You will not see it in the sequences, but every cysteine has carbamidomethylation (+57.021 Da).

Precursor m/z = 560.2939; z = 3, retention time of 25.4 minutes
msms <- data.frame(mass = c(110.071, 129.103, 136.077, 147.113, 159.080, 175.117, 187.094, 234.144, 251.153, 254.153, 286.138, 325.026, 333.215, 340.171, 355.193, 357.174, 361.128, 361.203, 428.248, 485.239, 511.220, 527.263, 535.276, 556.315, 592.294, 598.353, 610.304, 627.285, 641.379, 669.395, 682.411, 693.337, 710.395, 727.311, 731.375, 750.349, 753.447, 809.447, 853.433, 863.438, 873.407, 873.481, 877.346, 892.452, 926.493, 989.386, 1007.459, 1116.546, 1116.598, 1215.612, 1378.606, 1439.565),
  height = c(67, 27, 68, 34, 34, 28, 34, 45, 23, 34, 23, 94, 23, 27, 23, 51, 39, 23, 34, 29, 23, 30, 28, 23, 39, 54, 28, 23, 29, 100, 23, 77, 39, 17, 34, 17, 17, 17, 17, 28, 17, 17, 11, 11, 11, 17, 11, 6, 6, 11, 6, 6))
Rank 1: KADIGIAM[+15.9949]GITGSDVSK
Assignment confidence: near certain, 99%
PTMs: oxidation on M8; Elemental formula: C70H123N19O26S; Calculated monoisotopic mass: 1677.8607 Da; Precursor error: -0.5 ppm; Share of listed intensity explained: 40%; Backbone bonds with an ion: 10 of 16; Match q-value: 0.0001; Organism: Oryctolagus cuniculus; Residues whose order the peaks leave open: K1-I4, G5-I6, G9-I10, S13-D14
Fragment assignments:
m/z 669.395: b7
m/z 693.337: y7
m/z 598.353: b6
m/z 357.174: ADIG internal
m/z 234.144: y2
m/z 592.294: y6
m/z 147.113: y1
m/z 428.248: b4
m/z 731.375: y15-H2O 2+
m/z 535.276: y5
m/z 863.438: y9
m/z 129.103: y1-H2O
m/z 333.215: y3
m/z 286.138: DIG internal
m/z 809.447: b9-CH4SO

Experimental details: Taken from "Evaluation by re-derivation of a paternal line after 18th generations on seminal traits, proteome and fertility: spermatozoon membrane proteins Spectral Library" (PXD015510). The sample was prepared from Oryctolagus cuniculus cuniculus. The sample: strain: paternal line R; material: spermatozoa. Digestion: trypsin. Measured on TripleTOF 5600.